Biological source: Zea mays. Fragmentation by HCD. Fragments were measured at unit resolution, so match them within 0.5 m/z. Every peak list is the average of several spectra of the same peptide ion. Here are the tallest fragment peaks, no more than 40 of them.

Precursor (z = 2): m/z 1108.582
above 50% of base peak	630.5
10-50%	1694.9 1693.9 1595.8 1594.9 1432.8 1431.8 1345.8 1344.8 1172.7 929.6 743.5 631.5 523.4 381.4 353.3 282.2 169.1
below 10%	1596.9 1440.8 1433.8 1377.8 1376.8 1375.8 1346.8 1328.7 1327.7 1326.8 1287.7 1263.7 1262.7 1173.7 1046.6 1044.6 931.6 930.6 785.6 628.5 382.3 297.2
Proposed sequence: AGIPALVYSGDQDSVIPLTGSR
Confidence: 0.90
Molecular formula: C97H158N26O33; Theoretical neutral mass: 2215.1485 Da; Intensity explained: 70%; Cleavages seen: 6 of 21; Residues the ladder does not order: A1-L6, G10-V15, P17-R22
Labelled peaks:
523.4  b6
630.5  y6
631.5  y6+i
743.5  y7
785.6  b8
929.6  y9 or b10
1172.7  y11 or b12
1326.8  y13-H2O
1327.7  y13-NH3
1328.7  y13-NH3+i
1344.8  y13
1345.8  y13+i
1431.8  y14
1432.8  y14+i
1594.9  y15
1595.8  y15+i
1693.9  y16
1694.9  y16+i